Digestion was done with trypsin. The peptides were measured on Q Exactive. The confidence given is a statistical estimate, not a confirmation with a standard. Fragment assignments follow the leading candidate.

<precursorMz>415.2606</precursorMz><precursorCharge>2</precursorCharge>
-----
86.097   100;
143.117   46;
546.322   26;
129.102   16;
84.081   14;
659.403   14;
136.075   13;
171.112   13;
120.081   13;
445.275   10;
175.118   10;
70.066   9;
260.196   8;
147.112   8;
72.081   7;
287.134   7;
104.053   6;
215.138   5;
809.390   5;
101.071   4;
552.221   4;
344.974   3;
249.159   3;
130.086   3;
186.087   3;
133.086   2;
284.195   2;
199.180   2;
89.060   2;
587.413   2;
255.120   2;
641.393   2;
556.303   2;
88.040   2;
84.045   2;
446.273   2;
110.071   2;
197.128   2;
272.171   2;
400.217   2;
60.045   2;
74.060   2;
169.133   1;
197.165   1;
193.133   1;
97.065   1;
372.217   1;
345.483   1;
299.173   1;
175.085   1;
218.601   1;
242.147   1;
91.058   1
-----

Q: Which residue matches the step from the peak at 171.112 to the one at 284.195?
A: Delta = 113.083; match: leucine or isoleucine (L/I) (residue mass 113.084).

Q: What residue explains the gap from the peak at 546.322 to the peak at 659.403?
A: The match is leucine or isoleucine (L/I): gap 113.081, residue mass 113.084.

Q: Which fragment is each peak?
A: 147.112 y1 +K | 260.196 y2 +L | 445.275 y4 +GQ | 546.322 y5 +T | 659.403 y6 +L | 171.112 b2 +GL | 284.195 b3 +L | 129.102 y1-H2O | 130.086 y1-NH3 | 641.393 y6-H2O | 143.117 a2 | 186.087 internal GQ | 197.128 internal LT-H2O | 215.138 internal LT | 242.147 internal QL | 287.134 internal TGQ | 400.217 internal LTGQ | 74.060 immonium T | 84.045 immonium Q-NH3 | 84.081 immonium K-NH3 | 86.097 immonium L/I | 101.071 immonium Q

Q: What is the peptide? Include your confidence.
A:
1. GLLTGQLK (confident, 99%)

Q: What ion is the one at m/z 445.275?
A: At m/z 445.275 the ion is y4, which denotes the last 4 residues (GQLK), charge 1+.

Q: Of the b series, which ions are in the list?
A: b2 and b3.

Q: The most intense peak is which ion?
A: The annotation at m/z 86.097 is immonium L/I, which stands for the immonium ion of leucine or isoleucine.